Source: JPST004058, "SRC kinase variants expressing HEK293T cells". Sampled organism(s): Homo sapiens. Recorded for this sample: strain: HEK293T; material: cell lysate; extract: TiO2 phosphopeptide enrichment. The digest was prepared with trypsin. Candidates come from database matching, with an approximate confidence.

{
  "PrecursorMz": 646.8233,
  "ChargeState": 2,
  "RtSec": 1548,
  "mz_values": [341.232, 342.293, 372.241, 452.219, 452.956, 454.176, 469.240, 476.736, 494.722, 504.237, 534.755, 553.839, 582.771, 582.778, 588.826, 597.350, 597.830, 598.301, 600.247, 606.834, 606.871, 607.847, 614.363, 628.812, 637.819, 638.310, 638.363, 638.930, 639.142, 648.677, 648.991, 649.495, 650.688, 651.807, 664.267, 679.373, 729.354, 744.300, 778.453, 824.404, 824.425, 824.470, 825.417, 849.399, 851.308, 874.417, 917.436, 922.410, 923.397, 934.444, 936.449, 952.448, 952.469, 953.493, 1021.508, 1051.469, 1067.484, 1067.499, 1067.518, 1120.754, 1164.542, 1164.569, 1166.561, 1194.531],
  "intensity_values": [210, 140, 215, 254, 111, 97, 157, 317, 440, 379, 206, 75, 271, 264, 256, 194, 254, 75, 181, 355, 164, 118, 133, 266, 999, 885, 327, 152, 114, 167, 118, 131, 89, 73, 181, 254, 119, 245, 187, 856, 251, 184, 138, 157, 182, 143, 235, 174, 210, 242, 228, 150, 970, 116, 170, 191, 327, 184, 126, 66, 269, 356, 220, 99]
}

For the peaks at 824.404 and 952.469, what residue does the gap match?
The gap is 128.065, which matches glutamine (Q), residue mass 128.059.

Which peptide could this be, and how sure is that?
{"KPDQPLY(ph)VPR": 0.99}

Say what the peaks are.
452.219 -> b4-NH3+ | 454.176 -> int. PLY(ph) | 469.240 -> b4+ | 476.736 -> y7++ | 582.778 -> y9++ | 597.830 -> prec-H3PO4++ | 637.819 -> prec-H2O++ | 638.310 -> prec-NH3++ | 679.373 -> b6+ | 824.404 -> y6+ | 922.410 -> b7+ | 952.469 -> y7+ | 1067.499 -> y8+ | 1164.542 -> y9+

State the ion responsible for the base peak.
The ion observed at m/z 637.819 is prec-H2O++. It represents the whole peptide after loss of water.

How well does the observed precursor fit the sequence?
The calculated m/z comes out at 646.8236, for an error of -0.4 ppm.